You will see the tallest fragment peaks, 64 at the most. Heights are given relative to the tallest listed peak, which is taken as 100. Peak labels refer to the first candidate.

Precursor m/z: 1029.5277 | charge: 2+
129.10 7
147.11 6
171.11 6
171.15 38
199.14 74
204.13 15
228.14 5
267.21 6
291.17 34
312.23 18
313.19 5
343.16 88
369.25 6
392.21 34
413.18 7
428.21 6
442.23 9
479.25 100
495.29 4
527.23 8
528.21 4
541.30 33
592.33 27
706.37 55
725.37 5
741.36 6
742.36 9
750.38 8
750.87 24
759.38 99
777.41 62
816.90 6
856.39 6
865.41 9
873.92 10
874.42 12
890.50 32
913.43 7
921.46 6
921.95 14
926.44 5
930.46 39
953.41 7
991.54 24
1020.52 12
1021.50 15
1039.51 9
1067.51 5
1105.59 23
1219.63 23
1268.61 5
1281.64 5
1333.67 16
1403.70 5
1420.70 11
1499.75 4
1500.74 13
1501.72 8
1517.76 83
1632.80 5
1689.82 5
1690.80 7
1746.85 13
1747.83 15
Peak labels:
* 147.11 = y(1) +K
* 204.13 = y(2) +G
* 291.17 = y(3) +S
* 392.21 = y(4) +T
* 479.25 = y(5) +S
* 592.33 = y(6) +I
* 706.37 = y(7) +N
* 777.41 = y(8) +A
* 890.50 = y(9) +L
* 991.54 = y(10) +T
* 1105.59 = y(11) +N
* 1219.63 = y(12) +N
* 1333.67 = y(13) +N
* 1420.70 = y(14) +S
* 1517.76 = y(15) +P
* 759.38 = y(15)^2
* 1632.80 = y(16) +D
* 816.90 = y(16)^2
* 1689.82 = y(17) +G
* 873.92 = y(18)^2 +G
* 930.46 = y(19)^2 +I
* 199.14 = b(2) +VV
* 312.23 = b(3) +I
* 369.25 = b(4) +G
* 541.30 = b(6) +GD
* 1067.51 = b(11)
* 1281.64 = b(13) +TL
* 129.10 = y(1)-H2O
* 1499.75 = y(15)-H2O
* 1500.74 = y(15)-NH3
* 750.38 = y(15)-H2O^2
* 750.87 = y(15)-NH3^2
* 865.41 = y(18)-NH3^2
* 921.46 = y(19)-H2O^2
* 921.95 = y(19)-NH3^2
* 171.15 = a(2)
* 1039.51 = a(11)
* 1020.52 = prec-H2O^2
* 171.11 = internal-IG
* 228.14 = internal-NI
* 343.16 = internal-IGGD
* 413.18 = internal-PSNN
* 874.42 = y(18)^2 iso1
Suggested sequence: VVIGGDPSNNNTLANISTSGK (confidence 99%)
PTMs: none; Formula: C85H144N26O33; Monoisotopic mass: 2057.0389 Da; Intensity explained: 88%; Cleavages seen: 19 of 20; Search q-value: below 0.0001; Taxon: Cellulophaga lytica; Neutral mass: 2057.041 Da

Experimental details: The study covers Cellulophaga lytica and Pseudosulfitobacter pseudonitzschiae. Sample conditions: material: cells from agar colonies; medium: RMAR agar (1.2% agar). The proteins underwent trypsin digestion. Spectra were acquired by HCD fragmentation; the instrument was Orbitrap Exploris 480.